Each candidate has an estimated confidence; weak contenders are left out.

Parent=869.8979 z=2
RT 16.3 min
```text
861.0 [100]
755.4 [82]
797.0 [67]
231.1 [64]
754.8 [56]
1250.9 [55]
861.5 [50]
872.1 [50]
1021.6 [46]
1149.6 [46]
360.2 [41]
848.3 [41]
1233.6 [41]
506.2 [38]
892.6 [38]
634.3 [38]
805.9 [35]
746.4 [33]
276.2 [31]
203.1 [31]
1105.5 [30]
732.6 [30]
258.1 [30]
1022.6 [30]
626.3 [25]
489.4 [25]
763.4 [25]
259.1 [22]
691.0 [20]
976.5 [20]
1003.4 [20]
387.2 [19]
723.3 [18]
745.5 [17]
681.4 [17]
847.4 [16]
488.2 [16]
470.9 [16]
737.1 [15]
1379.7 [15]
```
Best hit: TEEETKEEEKTEEK (confidence 99%)
Mods: none; Theoretical neutral mass: 1737.7792 Da; Share of listed intensity explained: 69%; Measured neutral mass: 1737.781 Da; Order not shown by the fragments: T1-E2, T11-E12
Ion assignments: y2 276.2 | y4 506.2 | y5 634.3 | y6 763.4 | y7 892.6 | y8 1021.6 | y9 1149.6 | y10^2 626.3 | y11 1379.7 | y12^2 754.8 | b2 231.1 | b3 360.2 | b7 847.4 | b8 976.5 | b9 1105.5 | b10 1233.6 | b12^2 732.6 | b13^2 797.0 | y2-H2O 258.1 | y3-H2O 387.2 | y4-H2O 488.2 | y6-H2O 745.5 | y8-H2O 1003.4 | y11-H2O^2 681.4 | b12-H2O^2 723.3 | a2 203.1 | prec-H2O^2 861.0 | y8 iso1 1022.6

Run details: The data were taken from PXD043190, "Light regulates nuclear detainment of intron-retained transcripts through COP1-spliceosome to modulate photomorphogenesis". Organism: Arabidopsis thaliana. Sample details: genotype: DCS6 overexpression (YFP tag); treatment: immunoprecipitation bait DCS6 (YFP tag). Protein cleavage by trypsin. Mass spectrometer: Orbitrap Fusion. Fragmentation method: HCD. MS2 resolution: low (0.5 m/z tolerance).